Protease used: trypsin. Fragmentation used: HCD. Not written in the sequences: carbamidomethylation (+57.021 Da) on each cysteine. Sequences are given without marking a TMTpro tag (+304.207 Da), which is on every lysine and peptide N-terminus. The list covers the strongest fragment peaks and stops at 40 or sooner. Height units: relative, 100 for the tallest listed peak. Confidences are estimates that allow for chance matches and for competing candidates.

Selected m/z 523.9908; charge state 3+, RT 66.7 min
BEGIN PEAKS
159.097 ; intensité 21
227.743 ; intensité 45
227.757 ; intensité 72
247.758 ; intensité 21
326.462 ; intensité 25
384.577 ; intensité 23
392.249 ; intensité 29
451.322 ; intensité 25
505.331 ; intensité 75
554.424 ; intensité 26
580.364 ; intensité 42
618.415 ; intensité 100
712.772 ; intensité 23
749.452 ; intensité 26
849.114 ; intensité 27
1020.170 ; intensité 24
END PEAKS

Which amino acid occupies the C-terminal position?
K = lysine.

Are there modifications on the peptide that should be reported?
No, there is none to report.

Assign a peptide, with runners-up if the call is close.
SIIMLQEK - confident, 99%

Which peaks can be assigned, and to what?
392.249 [b1], 451.322 [y1], 505.331 [b2], 580.364 [y2], 618.415 [b3], 749.452 [b4]

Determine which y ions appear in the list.
y1 and y2.

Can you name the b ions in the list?
b1, b2, b3 and b4.

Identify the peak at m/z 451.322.
m/z 451.322: y1, the last residue (K), charge 1+.

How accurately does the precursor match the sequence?
theoretical_mz=523.9892; error=+3.1 ppm.